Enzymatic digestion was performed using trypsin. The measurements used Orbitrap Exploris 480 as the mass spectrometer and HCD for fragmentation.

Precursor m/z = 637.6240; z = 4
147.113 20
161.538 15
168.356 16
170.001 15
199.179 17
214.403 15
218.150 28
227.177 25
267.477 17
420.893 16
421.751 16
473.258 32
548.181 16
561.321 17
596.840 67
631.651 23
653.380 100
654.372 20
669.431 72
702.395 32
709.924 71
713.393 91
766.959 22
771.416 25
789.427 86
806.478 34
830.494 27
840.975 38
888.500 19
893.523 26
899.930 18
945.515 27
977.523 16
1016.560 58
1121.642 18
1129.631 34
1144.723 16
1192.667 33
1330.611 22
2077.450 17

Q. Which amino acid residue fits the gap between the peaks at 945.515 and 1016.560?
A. The interval measures 71.045 and matches alanine (A), residue mass 71.037.

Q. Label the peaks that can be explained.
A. 147.113: y1+ +K, 218.150: y2+ +A, 669.431: y7+, 806.478: y8+ +H, 893.523: y9+ +S, 1121.642: y11+ +DI, 561.321: y11++, 1192.667: y12+ +A, 596.840: y12++, 653.380: y13++ +L, 709.924: y14++ +L, 830.494: y17++ +GAL, 654.372: y20+++ +DSV, 702.395: b6+, 789.427: b7+ +S, 888.500: b8+ +V, 945.515: b9+ +G, 473.258: b9++, 1016.560: b10+ +A, 1129.631: b11+ +L, 771.416: b7-H2O+, 199.179: int. LL-CO, 227.177: int. LL

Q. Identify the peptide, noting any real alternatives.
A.
- FRVIADSVGALLLADISHPAGLIAK [99%]

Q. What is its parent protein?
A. Serine hydroxymethyltransferase (glyA, F0R9X8, Cellulophaga lytica), residues 179 to 203.